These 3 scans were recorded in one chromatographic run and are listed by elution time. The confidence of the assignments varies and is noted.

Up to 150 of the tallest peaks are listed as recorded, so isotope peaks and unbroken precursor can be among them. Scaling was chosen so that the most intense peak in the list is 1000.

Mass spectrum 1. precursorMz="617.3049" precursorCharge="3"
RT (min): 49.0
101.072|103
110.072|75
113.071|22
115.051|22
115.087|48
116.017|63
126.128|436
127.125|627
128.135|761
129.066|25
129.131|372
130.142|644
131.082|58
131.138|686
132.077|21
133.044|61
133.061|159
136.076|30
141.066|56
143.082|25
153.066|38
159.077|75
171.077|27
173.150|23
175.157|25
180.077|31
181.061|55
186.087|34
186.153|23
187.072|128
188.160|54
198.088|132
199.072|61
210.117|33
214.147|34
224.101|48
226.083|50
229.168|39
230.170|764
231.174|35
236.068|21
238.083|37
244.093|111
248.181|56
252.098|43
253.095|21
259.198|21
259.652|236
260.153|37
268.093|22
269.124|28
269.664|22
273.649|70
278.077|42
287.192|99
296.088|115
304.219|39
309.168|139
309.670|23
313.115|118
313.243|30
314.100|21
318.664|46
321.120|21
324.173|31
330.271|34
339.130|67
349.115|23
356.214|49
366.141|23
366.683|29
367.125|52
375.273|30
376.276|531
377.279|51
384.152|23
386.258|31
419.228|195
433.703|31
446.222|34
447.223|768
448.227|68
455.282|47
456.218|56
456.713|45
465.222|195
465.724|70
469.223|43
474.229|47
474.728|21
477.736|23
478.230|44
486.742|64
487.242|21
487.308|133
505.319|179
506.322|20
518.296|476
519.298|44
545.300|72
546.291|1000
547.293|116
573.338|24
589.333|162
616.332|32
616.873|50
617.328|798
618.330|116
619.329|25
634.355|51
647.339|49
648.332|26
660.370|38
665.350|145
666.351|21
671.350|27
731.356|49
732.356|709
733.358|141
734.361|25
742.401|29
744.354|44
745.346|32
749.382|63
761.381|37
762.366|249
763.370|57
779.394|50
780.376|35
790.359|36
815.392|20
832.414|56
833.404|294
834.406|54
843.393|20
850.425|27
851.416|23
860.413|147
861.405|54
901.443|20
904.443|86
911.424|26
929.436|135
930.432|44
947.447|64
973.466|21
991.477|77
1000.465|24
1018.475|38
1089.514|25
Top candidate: (tmt)-GC(cam)VADQS(-h2o)AANC(cam)EK(tmt) - 0.90
Elemental formula: C69[13C]8H126N20[15N]2O26S2 | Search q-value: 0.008 | Protein: Albumin (ALB, P49064) | Location: 76-88 | Neutral mass: 1848.893 Da | Order taken from the database: A4-D5
What each peak is: 101.072 (immonium Q), 113.071 (int S(-h2o)A-CO), 115.087 (int AA-CO), 126.128 (reporter ion), 127.125 (reporter ion), 128.135 (reporter ion), 129.131 (reporter ion), 130.142 (reporter ion), 131.138 (reporter ion), 133.044 (immonium C(cam)), 141.066 (int S(-h2o)A), 143.082 (int AA), 159.077 (int AD-CO), 180.077 (int QS(-h2o)-H2O), 186.087 (int AN), 187.072 (int AD), 198.088 (int QS(-h2o)), 230.170 (tag ion), 231.174 (tag ion iso1), 244.093 (int DQ), 259.198 (a1), 269.124 (int QS(-h2o)A), 287.192 (b1), 313.115 (int DQS(-h2o)), 324.173 (y3-H2O 2+), 376.276 (y1), 377.279 (y1 iso1), 384.152 (int ADQS(-h2o)), 419.228 (a2), 447.223 (b2), 448.227 (b2 iso1), 486.742 (y7-H2O 2+), 487.242 (y7-H2O 2+ iso1), 487.308 (y2-H2O), 505.319 (y2), 506.322 (y2 iso1), 518.296 (a3), 519.298 (a3 iso1), 546.291 (b3), 547.293 (b3 iso1), 647.339 (y3-H2O), 665.350 (y3), 666.351 (y3 iso1), 732.356 (b5), 733.358 (b5 iso1), 734.361 (b5 iso2), 761.381 (y4-H2O), 762.366 (y4-NH3), 763.370 (y4-NH3 iso1), 779.394 (y4), 832.414 (y5-H2O), 833.404 (y5-NH3), 834.406 (y5-NH3 iso1), 843.393 (b6-NH3), 850.425 (y5), 860.413 (b6), 901.443 (a7), 904.443 (y6-NH3), 911.424 (b7-H2O), 929.436 (b7), 930.432 (b7 iso1), 973.466 (y7-NH3), 1000.465 (b8)

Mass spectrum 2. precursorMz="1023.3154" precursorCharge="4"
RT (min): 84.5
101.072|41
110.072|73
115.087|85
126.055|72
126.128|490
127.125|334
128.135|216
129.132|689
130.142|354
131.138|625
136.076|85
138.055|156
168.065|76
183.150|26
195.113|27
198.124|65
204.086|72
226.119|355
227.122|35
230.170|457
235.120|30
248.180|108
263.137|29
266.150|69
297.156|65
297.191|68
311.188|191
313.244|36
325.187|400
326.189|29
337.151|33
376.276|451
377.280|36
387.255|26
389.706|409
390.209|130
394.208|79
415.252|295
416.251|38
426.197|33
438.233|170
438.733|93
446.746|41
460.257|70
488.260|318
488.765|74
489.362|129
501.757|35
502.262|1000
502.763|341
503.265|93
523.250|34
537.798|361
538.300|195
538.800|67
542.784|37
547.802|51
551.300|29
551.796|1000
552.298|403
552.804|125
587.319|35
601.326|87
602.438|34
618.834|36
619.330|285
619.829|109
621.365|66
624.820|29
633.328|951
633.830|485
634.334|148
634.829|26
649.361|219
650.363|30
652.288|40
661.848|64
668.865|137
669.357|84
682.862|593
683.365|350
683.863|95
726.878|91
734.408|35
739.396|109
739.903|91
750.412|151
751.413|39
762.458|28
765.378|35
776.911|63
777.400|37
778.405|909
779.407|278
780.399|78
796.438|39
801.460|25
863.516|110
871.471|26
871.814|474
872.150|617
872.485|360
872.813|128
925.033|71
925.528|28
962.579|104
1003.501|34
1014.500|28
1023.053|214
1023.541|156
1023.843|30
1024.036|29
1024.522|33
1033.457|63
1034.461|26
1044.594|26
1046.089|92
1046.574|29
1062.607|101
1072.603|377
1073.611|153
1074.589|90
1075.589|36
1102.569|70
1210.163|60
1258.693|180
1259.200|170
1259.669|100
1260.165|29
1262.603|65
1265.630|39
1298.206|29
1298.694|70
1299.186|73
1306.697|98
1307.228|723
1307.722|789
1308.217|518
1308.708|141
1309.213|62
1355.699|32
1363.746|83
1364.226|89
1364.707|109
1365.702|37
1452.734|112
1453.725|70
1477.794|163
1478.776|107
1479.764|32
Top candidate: (tmt)-GQPHEPQVYVLPPTQEELSEN(-nh3)K(tmt)VSVTC(cam)LIK(tmt) - 0.45; (tmt)-GQPHEPQVYVLPPTQ(-nh3)EELSENK(tmt)VSVTC(cam)LIK(tmt) - 0.25
Same sequence; the site is what is uncertain.
Neutral mass: 4089.232 Da
What each peak is, taking the likeliest candidate: 101.072 (immonium Q), 110.072 (immonium H), 126.128 (reporter ion), 127.125 (reporter ion), 128.135 (reporter ion), 129.132 (reporter ion), 130.142 (reporter ion), 131.138 (reporter ion), 136.076 (immonium Y), 195.113 (int PP), 198.124 (int QP-CO), 226.119 (int QP), 227.122 (int QP iso1), 230.170 (tag ion), 235.120 (int PH), 263.137 (int VY), 325.187 (b4 2+), 376.276 (y1), 377.280 (y1 iso1), 387.255 (a2), 389.706 (b5 2+), 390.209 (b5 2+ iso1), 415.252 (b2), 416.251 (b2 iso1), 438.233 (b6 2+), 438.733 (b6 2+ iso1), 489.362 (y2), 502.262 (b7 2+), 502.763 (b7 2+ iso1), 503.265 (b7 2+ iso2), 542.784 (b8-H2O 2+), 551.796 (b8 2+), 552.298 (b8 2+ iso1), 552.804 (b8 2+ iso2), 587.319 (int PQVYV), 602.438 (y3), 621.365 (a4), 624.820 (b9-NH3 2+), 633.328 (b9 2+), 633.830 (b9 2+ iso1), 634.334 (b9 2+ iso2), 649.361 (b4), 650.363 (b4 iso1), 682.862 (b10 2+), 683.365 (b10 2+ iso1), 683.863 (b10 2+ iso2), 739.396 (b11 2+), 739.903 (b11 2+ iso1), 750.412 (a5), 751.413 (a5 iso1), 778.405 (b5), 779.407 (b5 iso1), 863.516 (y5), 871.814 (y19 3+), 872.150 (y19 3+ iso1), 872.485 (y19 3+ iso2), 872.813 (y19 3+ iso3), 962.579 (y6), 1003.501 (b7), 1072.603 (y24 3+), 1074.589 (a8), 1075.589 (a8 iso1), 1102.569 (b8), 1210.163 (y17 2+), 1258.693 (y18 2+), 1259.200 (y18 2+ iso1), 1265.630 (b9), 1298.206 (y19-H2O 2+), 1298.694 (y19-NH3 2+), 1299.186 (y19-NH3 2+ iso1), 1307.228 (y19 2+), 1307.722 (y19 2+ iso1), 1308.217 (y19 2+ iso2), 1308.708 (y19 2+ iso3), 1363.746 (y20 2+), 1364.707 (b10), 1365.702 (b10 iso1), 1477.794 (b11)

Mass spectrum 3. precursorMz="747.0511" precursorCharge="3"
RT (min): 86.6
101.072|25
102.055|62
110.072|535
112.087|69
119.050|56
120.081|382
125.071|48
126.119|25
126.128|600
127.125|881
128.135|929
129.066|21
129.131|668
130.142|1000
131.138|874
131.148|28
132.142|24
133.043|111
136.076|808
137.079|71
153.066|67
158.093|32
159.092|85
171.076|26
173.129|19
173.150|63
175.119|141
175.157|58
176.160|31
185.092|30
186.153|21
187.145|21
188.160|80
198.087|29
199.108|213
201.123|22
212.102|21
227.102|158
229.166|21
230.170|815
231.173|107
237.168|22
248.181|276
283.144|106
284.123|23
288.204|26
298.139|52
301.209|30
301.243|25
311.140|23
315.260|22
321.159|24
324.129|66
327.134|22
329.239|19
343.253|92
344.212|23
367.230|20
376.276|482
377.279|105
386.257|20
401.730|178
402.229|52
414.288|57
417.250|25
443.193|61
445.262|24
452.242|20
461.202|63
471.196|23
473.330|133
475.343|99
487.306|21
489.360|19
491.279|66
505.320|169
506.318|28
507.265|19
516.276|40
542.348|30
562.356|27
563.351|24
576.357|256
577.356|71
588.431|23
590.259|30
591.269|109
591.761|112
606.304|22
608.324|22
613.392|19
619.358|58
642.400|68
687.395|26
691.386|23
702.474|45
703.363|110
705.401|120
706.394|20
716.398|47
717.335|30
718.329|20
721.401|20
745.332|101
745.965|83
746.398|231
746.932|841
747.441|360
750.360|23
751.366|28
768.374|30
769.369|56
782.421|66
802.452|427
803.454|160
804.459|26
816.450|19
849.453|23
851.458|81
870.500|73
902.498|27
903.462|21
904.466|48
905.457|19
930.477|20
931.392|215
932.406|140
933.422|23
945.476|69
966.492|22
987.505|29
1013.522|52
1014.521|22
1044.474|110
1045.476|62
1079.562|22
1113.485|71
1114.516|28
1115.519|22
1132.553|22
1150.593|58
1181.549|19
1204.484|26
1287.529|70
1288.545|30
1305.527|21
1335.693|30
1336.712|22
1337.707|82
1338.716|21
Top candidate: (tmt)-NFPDLNTYVYYNEK(tmt) isolated at M+1 - 0.60; (tmt)-NFPDLN(deam)TYVYYNEK(tmt) - 0.20
Deamidation and a 13C precursor both add about 1 Da.
Neutral mass: 2238.131 Da (M+1 peak)
What each peak is, taking the likeliest candidate: 102.055 (immonium E), 120.081 (immonium F), 126.119 (reporter ion), 126.128 (reporter ion), 127.125 (reporter ion), 128.135 (reporter ion), 129.131 (reporter ion), 130.142 (reporter ion), 131.138 (reporter ion), 131.148 (reporter ion), 132.142 (reporter ion iso1), 136.076 (immonium Y), 137.079 (immonium Y iso1), 230.170 (tag ion), 231.173 (tag ion iso1), 344.212 (b1), 376.276 (y1), 377.279 (y1 iso1), 487.306 (y2-H2O), 491.279 (b2), 505.320 (y2), 619.358 (y3), 703.363 (b4), 782.421 (y4), 816.450 (b5), 930.477 (b6), 945.476 (y5), 1013.522 (b7-H2O), 1014.521 (b7-H2O iso1)

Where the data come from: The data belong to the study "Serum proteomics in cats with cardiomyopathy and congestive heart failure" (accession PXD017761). Taxon: Felis catus. The study looks for serum protein biomarkers of feline primary cardiomyopathy with congestive heart failure. Serum from cats with cardiomyopathy and congestive heart failure, cats with asymptomatic cardiomyopathy and healthy cats was compared by TMT-based quantitative proteomics. Each run is a TMT sixplex pool of five samples plus a pooled internal standard. Conditions of this sample: material: serum. Proteolytic enzyme: trypsin. Instrument of acquisition: Q Exactive.